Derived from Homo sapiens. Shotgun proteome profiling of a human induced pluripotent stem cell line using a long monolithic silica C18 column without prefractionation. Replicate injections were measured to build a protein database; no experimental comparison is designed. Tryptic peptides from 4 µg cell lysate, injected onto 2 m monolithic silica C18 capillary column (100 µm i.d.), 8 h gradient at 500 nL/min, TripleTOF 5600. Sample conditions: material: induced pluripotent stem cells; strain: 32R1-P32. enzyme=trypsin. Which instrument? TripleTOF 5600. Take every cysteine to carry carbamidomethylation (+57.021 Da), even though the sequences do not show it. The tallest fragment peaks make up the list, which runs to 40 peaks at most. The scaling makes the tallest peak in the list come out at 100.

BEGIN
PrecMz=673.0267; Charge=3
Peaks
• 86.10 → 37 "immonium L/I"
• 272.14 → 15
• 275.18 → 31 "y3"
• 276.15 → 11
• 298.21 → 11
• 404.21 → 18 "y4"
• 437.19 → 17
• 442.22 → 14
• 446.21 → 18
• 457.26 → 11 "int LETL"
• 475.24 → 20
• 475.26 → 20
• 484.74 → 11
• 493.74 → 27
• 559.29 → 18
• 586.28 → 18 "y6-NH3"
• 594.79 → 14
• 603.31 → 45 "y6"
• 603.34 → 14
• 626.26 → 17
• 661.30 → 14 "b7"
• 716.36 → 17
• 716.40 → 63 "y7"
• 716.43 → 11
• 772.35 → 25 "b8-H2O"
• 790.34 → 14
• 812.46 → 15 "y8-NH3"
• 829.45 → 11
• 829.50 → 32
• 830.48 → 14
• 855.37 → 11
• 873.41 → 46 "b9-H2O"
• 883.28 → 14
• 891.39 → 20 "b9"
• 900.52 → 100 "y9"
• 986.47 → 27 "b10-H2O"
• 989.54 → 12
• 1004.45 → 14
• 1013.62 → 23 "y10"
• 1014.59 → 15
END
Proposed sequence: QSSSASLETLLALLQAEGAK
Estimated probability: 0.90
Modifications: none
Monoisotopic mass: 2016.0739 Da
Precursor error: -7.7 ppm
Share of listed intensity explained: 56%
Cleavages seen: 8 of 19
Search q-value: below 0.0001
Precursor neutral mass: 2016.058 Da
Residues whose order the peaks leave open: Q1-L7, E8-T9, A12-L13, Q15-A16, G18-K20